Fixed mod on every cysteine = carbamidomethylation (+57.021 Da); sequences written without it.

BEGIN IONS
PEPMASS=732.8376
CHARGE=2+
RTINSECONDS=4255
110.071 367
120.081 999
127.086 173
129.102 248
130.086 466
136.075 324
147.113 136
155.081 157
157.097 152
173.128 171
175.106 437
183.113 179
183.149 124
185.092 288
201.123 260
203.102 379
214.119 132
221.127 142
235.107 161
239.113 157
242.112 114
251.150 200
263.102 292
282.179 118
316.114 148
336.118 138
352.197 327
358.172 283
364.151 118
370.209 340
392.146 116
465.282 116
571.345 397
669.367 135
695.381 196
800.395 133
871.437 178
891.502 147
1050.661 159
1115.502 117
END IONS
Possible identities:
1. TTFDEAMADLHTL: almost certain
Mods: none; Calculated monoisotopic mass: 1463.6602 Da; Error: +0.3 ppm; From protein: 14-3-3 protein sigma (SFN, P31947); Protein positions: 196-208; Termini: one end was not made by the enzyme; Order not shown by the fragments: D4-E5, A8-L10, H11-L13
Peak labels: H immonium at 110.071, F immonium at 120.081, a2 at 175.106, b2-18 at 185.092, b2 at 203.102, internal FD-28 at 235.107, internal HT at 239.113, internal LH at 251.150, internal FD at 263.102, internal DEA at 316.114, y3-18 at 352.197, internal TFD at 364.151, y3 at 370.209, internal FDE at 392.146, y4-18 at 465.282, y6 at 669.367, y7 at 800.395, y8 at 871.437, y10 at 1115.502

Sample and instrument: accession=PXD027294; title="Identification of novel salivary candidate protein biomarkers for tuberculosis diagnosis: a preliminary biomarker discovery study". The sample comes from Homo sapiens. Recorded for this sample: material: saliva. Protease used: trypsin. Which instrument and fragmentation? Q Exactive and HCD.